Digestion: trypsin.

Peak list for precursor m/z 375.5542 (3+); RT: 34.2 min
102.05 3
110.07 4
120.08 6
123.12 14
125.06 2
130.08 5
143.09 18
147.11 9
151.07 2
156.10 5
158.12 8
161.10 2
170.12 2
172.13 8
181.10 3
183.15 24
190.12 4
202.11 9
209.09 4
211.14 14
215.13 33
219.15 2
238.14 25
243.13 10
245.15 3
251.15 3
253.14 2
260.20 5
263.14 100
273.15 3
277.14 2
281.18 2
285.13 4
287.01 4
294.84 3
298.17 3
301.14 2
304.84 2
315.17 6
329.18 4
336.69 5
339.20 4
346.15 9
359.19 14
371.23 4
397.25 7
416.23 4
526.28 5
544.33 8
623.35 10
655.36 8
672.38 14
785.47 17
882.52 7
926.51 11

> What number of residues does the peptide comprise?
9 residues.

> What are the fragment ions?
147.11 is y1 +K, 260.20 is y2 +L, 397.25 is y3 +H, 544.33 is y4 +F, 672.38 is y5 +Q, 336.69 is y5^2, 785.47 is y6 +L, 882.52 is y7 +P, 294.84 is y7^3, 243.13 is b2 +IE, 130.08 is y1-NH3, 655.36 is y5-NH3, 339.20 is int. PLQ, 526.28 is int. LQFH, 110.07 is immonium H, 120.08 is immonium F

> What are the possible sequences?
{"IEPLQFHLK": 0.99}